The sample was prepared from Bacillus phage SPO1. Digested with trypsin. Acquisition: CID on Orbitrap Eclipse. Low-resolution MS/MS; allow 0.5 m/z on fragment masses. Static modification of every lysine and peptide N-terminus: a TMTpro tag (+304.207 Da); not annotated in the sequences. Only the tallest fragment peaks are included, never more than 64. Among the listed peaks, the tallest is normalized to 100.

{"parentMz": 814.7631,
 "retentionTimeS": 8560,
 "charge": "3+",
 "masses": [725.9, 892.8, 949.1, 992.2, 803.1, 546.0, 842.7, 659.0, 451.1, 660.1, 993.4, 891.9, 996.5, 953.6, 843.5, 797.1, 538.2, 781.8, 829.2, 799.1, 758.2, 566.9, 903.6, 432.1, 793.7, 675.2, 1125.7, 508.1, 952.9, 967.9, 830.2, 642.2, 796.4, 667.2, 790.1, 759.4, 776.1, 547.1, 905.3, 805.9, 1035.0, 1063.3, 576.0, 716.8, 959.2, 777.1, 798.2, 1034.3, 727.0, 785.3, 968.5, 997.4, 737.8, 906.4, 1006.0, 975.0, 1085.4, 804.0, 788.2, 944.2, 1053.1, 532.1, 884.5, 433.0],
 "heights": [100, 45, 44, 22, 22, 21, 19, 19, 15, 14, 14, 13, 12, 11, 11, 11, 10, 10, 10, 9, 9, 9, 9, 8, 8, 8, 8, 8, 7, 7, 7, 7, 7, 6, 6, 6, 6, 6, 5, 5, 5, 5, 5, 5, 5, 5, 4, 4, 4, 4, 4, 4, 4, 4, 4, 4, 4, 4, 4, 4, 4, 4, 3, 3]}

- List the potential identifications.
  1) DGVVTEGTSSNVYAVINGTVR (prob. 0.99)

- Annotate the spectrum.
  725.9 = b12^2+, 892.8 = b15^2+, 949.1 = b16^2+, 992.2 = y9, 546.0 = y5, 842.7 = b14^2+, 659.0 = y6, 993.4 = y9 isotope, 829.2 = y8, 758.2 = y7, 432.1 = y4, 675.2 = b4, 776.1 = b5, 547.1 = y5 isotope, 905.3 = b6, 1063.3 = b8, 576.0 = b3, 906.4 = b6 isotope, 944.2 = b7-18, 433.0 = y4 isotope

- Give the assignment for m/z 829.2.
  That peak, m/z 829.2, is y8: the last 8 residues (AVINGTVR), charge 1+.

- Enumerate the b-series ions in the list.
  b3, b4, b5, b6, b8, b12, b14, b15 and b16.